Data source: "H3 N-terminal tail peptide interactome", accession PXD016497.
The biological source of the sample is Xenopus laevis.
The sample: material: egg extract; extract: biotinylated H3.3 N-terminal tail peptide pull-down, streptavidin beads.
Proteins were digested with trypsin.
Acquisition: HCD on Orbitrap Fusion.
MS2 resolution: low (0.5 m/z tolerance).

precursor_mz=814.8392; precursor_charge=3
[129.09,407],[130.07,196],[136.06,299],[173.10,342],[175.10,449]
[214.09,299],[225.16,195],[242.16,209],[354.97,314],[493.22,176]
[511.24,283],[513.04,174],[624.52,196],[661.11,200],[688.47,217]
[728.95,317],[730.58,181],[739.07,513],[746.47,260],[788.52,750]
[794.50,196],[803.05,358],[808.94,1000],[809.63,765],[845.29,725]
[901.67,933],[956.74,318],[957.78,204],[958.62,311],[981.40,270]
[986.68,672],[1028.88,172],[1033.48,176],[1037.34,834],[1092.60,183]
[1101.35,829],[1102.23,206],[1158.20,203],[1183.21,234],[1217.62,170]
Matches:
1) QLQTGLLLVTGPLAINRIPLRR - almost certain
Formula: C110H196N34O28 | Neutral mass: 2441.496 Da
Peak assignments:
[129.09,407] <?>,[130.07,196] <?>,[136.06,299] <?>,[173.10,342] <?>,[175.10,449] <y1>
[214.09,299] <a2>,[225.16,195] <b2-NH3>,[242.16,209] <b2>,[354.97,314] <?>,[493.22,176] <y13^3>
[511.24,283] <b5-NH3>,[513.04,174] <?>,[624.52,196] <?>,[661.11,200] <?>,[688.47,217] <y12^2>
[728.95,317] <?>,[730.58,181] <?>,[739.07,513] <y13^2>,[746.47,260] <?>,[788.52,750] <y14^2>
[794.50,196] <?>,[803.05,358] <?>,[808.94,1000] <precursor-H2O^3>,[809.63,765] <?>,[845.29,725] <y15^2>
[901.67,933] <y16^2>,[956.74,318] <?>,[957.78,204] <?>,[958.62,311] <y17^2>,[981.40,270] <?>
[986.68,672] <y18^2>,[1028.88,172] <?>,[1033.48,176] <?>,[1037.34,834] <y19^2>,[1092.60,183] <?>
[1101.35,829] <y20^2>,[1102.23,206] <?>,[1158.20,203] <y21^2>,[1183.21,234] <?>,[1217.62,170] <?>